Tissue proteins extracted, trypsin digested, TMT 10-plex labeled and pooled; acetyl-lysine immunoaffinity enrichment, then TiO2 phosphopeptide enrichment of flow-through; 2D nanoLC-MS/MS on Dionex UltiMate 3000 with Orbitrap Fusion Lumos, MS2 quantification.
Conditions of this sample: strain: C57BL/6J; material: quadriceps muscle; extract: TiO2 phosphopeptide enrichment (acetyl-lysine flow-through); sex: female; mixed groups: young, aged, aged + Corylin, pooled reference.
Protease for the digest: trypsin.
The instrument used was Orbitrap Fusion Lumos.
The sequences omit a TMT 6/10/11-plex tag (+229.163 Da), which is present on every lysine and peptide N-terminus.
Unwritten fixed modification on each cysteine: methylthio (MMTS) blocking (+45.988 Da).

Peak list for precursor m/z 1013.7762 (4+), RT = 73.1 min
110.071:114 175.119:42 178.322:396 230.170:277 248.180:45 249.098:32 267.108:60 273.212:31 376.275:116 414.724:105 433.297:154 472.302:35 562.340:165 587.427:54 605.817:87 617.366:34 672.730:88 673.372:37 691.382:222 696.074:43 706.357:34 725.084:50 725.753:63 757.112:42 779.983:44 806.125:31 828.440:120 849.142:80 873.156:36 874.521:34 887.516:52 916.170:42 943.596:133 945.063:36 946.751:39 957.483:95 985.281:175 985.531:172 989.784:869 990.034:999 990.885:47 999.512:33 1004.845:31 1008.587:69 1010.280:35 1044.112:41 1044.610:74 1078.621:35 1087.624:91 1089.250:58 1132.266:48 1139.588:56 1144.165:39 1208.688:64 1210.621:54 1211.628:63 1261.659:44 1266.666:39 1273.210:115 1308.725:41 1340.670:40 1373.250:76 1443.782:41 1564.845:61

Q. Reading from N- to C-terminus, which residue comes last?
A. The residue is lysine (K).

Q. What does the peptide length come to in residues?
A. A total of 27 residues.

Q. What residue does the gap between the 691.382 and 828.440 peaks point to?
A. Taking the difference yields 137.058, in agreement with histidine (H), residue mass 137.059.

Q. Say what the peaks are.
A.
ion	m/z
y1	376.28
y2	433.30
y3	562.34
y4	691.38
y5	828.44
y5++	414.72
y6	957.48
b1	587.43
b4	943.60
b4++	472.30
b9++	887.52
b12+++	696.07
b13+++	725.08
y4-H2O	673.37
y8-H3PO4	1139.59
y9-H3PO4	1210.62
y9-H3PO4++	605.82
imm(H)	110.07
tag ion	230.17
y9-H3PO4 isotope	1211.63

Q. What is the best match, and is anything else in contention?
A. KQIDQEKSELQASLEEAEAS[Phospho]LEHEEGK (98%)

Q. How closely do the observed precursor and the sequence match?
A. Error -1.3 ppm vs. calculated m/z 1013.7775.